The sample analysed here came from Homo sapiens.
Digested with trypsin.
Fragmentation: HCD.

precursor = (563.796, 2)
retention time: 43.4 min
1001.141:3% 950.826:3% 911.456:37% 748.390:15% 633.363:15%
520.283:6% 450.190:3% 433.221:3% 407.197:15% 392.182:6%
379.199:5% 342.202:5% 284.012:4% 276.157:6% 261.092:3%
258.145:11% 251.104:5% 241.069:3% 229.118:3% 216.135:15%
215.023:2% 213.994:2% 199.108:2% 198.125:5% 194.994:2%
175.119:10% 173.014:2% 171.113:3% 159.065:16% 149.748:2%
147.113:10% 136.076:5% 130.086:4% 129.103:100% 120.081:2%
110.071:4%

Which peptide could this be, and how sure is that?
SKYDILMEK 99%

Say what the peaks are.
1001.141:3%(n/a) 950.826:3%(n/a) 911.456:37%(y7) 748.390:15%(y6) 633.363:15%(y5)
520.283:6%(y4) 450.190:3%(n/a) 433.221:3%(n/a) 407.197:15%(y3) 392.182:6%(int(YDI))
379.199:5%(b3) 342.202:5%(int(DIL)) 284.012:4%(n/a) 276.157:6%(y2) 261.092:3%(int(ME))
258.145:11%(y2-H2O) 251.104:5%(n/a) 241.069:3%(n/a) 229.118:3%(int(DI)) 216.135:15%(b2)
215.023:2%(n/a) 213.994:2%(n/a) 199.108:2%(b2-NH3) 198.125:5%(b2-H2O) 194.994:2%(n/a)
175.119:10%(n/a) 173.014:2%(n/a) 171.113:3%(n/a) 159.065:16%(n/a) 149.748:2%(n/a)
147.113:10%(y1) 136.076:5%(Y immonium) 130.086:4%(y1-NH3) 129.103:100%(y1-H2O) 120.081:2%(n/a)
110.071:4%(n/a)

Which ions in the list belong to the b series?
b2 and b3.

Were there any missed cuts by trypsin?
1, on the C-terminal side of K2.

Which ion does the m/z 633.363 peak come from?
The peak at m/z 633.363 comes from y5, that is, the last 5 residues (ILMEK), charge 1+.

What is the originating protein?
General transcription factor 3C polypeptide 1 (GTF3C1, Q12789), residues 253 to 261.